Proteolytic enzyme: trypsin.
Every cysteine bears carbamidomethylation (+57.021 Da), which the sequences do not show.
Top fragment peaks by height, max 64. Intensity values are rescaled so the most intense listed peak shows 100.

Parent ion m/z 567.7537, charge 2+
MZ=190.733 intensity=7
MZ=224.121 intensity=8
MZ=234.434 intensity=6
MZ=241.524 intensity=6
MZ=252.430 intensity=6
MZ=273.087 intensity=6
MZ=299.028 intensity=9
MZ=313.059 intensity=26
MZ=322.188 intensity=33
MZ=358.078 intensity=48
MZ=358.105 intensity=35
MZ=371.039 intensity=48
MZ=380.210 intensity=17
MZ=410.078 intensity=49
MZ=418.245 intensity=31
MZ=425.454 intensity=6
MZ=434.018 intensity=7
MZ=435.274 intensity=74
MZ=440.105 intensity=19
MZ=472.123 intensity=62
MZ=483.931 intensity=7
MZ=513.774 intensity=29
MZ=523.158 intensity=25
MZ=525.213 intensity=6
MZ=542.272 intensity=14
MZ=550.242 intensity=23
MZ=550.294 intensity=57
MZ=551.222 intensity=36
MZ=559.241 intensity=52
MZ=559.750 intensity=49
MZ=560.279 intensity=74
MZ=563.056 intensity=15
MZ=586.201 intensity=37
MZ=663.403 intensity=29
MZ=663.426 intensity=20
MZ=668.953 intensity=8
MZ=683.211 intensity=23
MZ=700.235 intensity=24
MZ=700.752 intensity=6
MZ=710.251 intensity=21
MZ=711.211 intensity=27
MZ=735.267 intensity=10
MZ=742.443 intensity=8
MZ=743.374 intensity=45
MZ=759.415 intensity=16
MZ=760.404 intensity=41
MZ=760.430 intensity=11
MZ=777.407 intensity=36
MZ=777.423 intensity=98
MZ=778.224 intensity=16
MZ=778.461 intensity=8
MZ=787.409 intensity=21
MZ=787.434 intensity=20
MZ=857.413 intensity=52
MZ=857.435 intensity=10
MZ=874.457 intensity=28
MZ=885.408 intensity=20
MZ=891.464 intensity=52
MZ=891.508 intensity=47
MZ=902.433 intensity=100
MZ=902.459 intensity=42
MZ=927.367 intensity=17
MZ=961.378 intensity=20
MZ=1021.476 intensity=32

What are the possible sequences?
Y[Phospho]NNLDLFR 0.99

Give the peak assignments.
mz,ion
322.188,y2
435.274,y3
550.294,y4
777.423,y6
891.464,y7
358.078,b2
472.123,b3
700.235,b5
418.245,y3-NH3
759.415,y6-H2O
760.404,y6-NH3
380.210,y6-H2O++
874.457,y7-NH3
683.211,b5-NH3
559.241,precursor-NH3++

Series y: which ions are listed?
y2, y3, y4, y6 and y7.